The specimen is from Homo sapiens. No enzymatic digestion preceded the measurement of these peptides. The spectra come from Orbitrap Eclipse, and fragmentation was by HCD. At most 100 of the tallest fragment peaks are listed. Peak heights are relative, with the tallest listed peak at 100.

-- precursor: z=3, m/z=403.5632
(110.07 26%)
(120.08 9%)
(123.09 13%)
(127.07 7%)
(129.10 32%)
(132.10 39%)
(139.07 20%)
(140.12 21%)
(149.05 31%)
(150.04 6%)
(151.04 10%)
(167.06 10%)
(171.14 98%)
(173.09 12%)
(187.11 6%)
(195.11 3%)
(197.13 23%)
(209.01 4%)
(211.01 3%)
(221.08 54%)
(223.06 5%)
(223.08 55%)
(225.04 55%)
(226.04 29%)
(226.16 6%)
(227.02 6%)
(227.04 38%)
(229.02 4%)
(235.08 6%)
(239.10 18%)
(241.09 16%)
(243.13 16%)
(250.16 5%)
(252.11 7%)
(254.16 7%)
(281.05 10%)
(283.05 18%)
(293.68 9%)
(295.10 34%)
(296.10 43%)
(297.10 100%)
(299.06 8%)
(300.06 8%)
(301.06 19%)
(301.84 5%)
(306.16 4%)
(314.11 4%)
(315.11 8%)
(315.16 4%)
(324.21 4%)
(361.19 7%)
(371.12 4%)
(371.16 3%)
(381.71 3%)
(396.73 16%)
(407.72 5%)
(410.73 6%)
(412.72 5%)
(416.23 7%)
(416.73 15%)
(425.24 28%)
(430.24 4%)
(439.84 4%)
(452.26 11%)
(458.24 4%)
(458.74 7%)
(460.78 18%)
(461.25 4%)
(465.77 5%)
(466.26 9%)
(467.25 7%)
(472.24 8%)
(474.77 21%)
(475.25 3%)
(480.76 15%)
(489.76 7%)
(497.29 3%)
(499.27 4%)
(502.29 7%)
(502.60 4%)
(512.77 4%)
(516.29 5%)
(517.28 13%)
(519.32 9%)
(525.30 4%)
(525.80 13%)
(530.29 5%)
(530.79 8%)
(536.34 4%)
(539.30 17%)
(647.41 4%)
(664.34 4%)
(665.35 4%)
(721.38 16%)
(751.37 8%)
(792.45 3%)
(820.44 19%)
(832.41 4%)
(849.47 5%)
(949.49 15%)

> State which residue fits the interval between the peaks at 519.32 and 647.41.
For a gap of 128.09, the match is lysine (K), with residue mass 128.09.

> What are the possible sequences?
KPRHKSDVEI
Est. probability: 99%

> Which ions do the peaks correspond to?
110.07 [imm. H] | 132.10 [y1] | 226.16 [b2] | 243.13 [y2-H2O] | 324.21 [b5^2+] | 416.23 [b7-H2O^2+] | 416.73 [b7-NH3^2+] | 425.24 [b7^2+] | 465.77 [b8-H2O^2+] | 466.26 [b8-NH3^2+] | 474.77 [b8^2+] | 475.25 [y4] | 502.29 [b4-NH3] | 519.32 [b4] | 530.29 [b9-H2O^2+] | 530.79 [b9-NH3^2+] | 539.30 [b9^2+] | 647.41 [b5] | 849.47 [b7]

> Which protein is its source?
Gamma-adducin (ADD3, Q9UEY8), residues 397 to 406.

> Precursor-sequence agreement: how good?
We calculate m/z 403.5630, so the error is +0.4 ppm.

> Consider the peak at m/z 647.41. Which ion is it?
m/z 647.41 is labelled b5, which refers to the first 5 residues (KPRHK), charge 1+.